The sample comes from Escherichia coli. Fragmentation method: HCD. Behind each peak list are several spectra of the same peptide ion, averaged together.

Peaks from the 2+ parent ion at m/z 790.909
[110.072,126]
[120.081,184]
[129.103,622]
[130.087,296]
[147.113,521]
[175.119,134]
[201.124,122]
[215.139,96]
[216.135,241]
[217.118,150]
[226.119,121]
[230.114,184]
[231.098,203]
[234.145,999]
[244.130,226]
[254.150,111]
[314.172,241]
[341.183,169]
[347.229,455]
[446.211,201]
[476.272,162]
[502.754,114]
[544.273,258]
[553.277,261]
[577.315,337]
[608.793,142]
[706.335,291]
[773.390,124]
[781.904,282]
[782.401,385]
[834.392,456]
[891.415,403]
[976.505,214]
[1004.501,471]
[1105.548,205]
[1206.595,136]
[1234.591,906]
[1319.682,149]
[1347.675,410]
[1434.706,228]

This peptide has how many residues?
14 residues long.

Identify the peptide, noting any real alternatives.
RMAFAEQGITELSK
Confidence in the match: very strong
Also possible: -

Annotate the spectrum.
234.145 y2, 1234.591 b11, 129.103 y1-H2O, 147.113 y1, 1004.501 b9, 834.392 b7, 347.229 y3, 1347.675 b12, 891.415 b8, 782.401 p-NH3++, 577.315 y5, 130.087 y1-NH3, 706.335 b6, 781.904 p-H2O++, 553.277 b10++, 544.273 b10-H2O++, 216.135 y2-H2O, 1434.706 b13, 976.505 a9, 1105.548 b10, 231.098 internal TE, 446.211 b8++, 120.081 imm(F), 476.272 y4, 217.118 y2-NH3, 1319.682 a12, 608.793 b11-H2O++, 1206.595 a11, 201.124 internal LS, 502.754 b9++, 215.139 internal IT

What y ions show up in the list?
y1, y2, y3, y4 and y5.

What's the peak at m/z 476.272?
m/z 476.272 = y4; the last 4 residues (ELSK), charge 1+.